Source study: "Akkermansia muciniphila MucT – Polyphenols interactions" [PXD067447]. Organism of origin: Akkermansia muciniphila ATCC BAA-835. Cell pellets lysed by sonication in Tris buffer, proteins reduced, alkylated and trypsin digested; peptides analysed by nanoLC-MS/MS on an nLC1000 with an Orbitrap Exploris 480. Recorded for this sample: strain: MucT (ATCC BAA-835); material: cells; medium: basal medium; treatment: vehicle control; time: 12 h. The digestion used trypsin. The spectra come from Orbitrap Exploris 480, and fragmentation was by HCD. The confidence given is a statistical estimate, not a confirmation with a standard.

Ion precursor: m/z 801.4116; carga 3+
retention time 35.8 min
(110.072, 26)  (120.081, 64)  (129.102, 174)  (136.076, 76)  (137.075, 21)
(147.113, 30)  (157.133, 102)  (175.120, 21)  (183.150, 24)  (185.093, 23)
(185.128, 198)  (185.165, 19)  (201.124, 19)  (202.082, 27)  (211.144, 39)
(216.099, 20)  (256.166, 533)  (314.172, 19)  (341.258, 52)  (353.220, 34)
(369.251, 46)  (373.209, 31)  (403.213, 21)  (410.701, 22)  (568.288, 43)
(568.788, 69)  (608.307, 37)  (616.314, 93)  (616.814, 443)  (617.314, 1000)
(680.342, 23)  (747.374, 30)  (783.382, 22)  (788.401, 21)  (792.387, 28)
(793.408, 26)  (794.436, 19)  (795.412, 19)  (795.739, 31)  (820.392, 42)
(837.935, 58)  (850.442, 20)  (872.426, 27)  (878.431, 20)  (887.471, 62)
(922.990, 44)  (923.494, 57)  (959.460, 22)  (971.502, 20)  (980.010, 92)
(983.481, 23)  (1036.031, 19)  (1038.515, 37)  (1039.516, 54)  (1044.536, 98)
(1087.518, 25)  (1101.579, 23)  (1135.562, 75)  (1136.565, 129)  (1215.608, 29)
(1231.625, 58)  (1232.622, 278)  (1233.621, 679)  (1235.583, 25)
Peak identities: 175.120 is y1 +R | 403.213 is y3 +PM | 747.374 is y6 +SKE | 878.431 is y7 +M | 788.401 is y13²⁺ | 837.935 is y14²⁺ +V | 887.471 is y15²⁺ +V | 922.990 is y16²⁺ +A | 980.010 is y17²⁺ +N | 1044.536 is y18²⁺ +E | 202.082 is b3 +GGS | 971.502 is y17-NH3²⁺ | 1036.031 is y18-NH3²⁺ | 923.494 is b10-NH3 | 795.412 is parent-H2O³⁺ | 795.739 is parent-NH3³⁺
Possible sequences:
  GGSLENAVVIRGEELMSKEPMR 90%
Formula: C100H172N30O34S2
Explained intensity: 12%
From protein: Multifunctional fusion protein (lpxC, B2UNL5)
Position in protein: 208-229
Neutral mass: 2401.213 Da